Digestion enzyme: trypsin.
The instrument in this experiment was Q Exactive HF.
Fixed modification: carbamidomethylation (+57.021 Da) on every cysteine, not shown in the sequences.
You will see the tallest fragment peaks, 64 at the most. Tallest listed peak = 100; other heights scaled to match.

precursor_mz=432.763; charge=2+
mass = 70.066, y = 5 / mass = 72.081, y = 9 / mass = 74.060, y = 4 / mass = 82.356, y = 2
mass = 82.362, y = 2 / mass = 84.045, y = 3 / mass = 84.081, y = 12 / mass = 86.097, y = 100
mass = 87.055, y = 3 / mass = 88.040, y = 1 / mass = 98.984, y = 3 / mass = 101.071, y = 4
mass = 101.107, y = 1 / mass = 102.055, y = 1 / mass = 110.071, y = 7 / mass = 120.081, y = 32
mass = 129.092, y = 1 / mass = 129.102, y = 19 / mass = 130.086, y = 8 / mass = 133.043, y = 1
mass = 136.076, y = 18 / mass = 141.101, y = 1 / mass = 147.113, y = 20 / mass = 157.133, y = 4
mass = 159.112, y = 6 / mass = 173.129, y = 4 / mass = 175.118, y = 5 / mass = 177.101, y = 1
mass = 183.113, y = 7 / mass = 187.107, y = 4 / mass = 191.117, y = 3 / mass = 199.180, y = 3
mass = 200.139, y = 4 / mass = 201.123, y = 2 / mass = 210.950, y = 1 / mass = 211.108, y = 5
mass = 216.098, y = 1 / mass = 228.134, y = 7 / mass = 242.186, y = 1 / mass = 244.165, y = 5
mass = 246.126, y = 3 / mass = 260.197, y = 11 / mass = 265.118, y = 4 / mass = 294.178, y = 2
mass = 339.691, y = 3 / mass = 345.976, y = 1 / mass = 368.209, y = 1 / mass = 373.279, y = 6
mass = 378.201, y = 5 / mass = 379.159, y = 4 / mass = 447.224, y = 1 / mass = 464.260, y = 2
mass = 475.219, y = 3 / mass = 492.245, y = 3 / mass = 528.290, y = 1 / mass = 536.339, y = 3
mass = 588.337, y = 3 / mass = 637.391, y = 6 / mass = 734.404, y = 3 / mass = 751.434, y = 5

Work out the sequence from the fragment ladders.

Since the precursor at m/z 432.763 has charge 2+, its neutral mass is 863.511 Da.

Take water plus a proton (19.018) as the start and read the y series from the C-terminus:
y1 147.113: +128.095 = K
y2 260.197: +113.084 = L/I
y3 373.279: +113.082 = L/I
y4 536.339: +163.060 = Y
y5 637.391: +101.052 = T
y6 751.434: +114.043 = N
Between the last y ion and the whole peptide (MH+): 113.08 = L/I

Reading the b ions from the N-terminus, with a proton (1.007) as the start:
b2 228.134: +227.127 = a mass that would fit A + R, or L/I + N, or Q + V
b4 492.245: +264.111 = a mass that would fit T + Y
Last b -> MH+ - H2O (whole peptide): 354.26 = a gap (residues unknown)

The matching sequence is LNTYILK, which has a calculated mass of 863.512 Da. Telling L from I takes more than these masses.

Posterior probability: 99%
Assignments:
147.113 → y1
260.197 → y2
373.279 → y3
536.339 → y4
637.391 → y5
751.434 → y6
228.134 → b2
492.245 → b4
129.102 → y1-H2O
130.086 → y1-NH3
242.186 → y2-H2O
734.404 → y6-NH3
211.108 → b2-NH3
475.219 → b4-NH3
200.139 → a2
216.098 → NT internal
265.118 → TY internal
378.201 → TYI internal
379.159 → NTY internal
74.060 → T immonium
84.081 → K-NH3 immonium
86.097 → L/I immonium
87.055 → N immonium
101.107 → K immonium
136.076 → Y immonium